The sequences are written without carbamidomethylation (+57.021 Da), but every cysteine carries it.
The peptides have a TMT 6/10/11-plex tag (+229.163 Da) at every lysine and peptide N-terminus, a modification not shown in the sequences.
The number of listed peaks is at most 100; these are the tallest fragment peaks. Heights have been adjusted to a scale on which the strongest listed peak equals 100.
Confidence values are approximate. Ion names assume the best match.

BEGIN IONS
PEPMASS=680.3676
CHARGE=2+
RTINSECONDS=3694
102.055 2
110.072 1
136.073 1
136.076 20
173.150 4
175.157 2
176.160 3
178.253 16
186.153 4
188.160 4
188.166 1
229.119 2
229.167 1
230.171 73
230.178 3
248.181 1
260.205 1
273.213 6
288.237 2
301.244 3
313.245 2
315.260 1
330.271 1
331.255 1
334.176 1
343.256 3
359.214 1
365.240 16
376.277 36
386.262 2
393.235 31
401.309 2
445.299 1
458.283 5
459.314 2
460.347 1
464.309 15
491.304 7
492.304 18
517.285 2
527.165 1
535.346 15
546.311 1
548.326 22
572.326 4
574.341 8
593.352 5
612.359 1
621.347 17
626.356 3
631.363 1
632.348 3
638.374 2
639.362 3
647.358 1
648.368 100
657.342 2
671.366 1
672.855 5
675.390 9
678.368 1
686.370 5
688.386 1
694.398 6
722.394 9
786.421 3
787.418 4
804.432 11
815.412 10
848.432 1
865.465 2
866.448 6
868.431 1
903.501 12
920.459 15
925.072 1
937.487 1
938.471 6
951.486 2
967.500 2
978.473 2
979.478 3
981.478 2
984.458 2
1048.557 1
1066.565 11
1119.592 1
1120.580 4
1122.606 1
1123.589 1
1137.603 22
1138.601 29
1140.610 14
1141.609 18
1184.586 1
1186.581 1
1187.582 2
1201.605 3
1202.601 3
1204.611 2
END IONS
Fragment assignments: {"648.368": "prec-CH4SO++", "230.171": "intact tag", "376.277": "y1+", "393.235": "b1+", "136.076": "Imm-Y", "492.304": "b2+", "621.347": "b3+", "365.240": "a1+", "464.309": "a2+", "920.459": "b6-CH4SO+", "903.501": "y6-CH4SO+", "804.432": "y5-CH4SO+", "675.390": "y4-CH4SO+", "722.394": "b4+", "574.341": "y3-CH4SO+", "491.304": "y2+", "694.398": "a4+", "593.352": "a3+", "102.055": "Imm-E", "984.458": "b6+", "967.500": "y6+", "868.431": "y5+", "671.366": "prec-H2O++"}
Rank 1: YVETM(ox)DK
ID confidence: 0.99
Also possible: none in contention
Mods: oxidation on M5
Formula: C54[13C]8H100N10[15N]2O19S
Monoisotopic mass: 1358.7157 Da
Intensity explained: 57%
Measured neutral mass: 1358.721 Da

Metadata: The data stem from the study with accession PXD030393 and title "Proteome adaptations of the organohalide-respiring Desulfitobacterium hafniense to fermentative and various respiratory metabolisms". The sample originates from Desulfitobacterium hafniense DCB-2. Sample conditions: strain: DCB-2; material: cells; extract: OFF-Gel peptide fraction; fraction: 02. Peptides were generated by digestion with trypsin. Spectra from Orbitrap Fusion Lumos, fragmentation method HCD.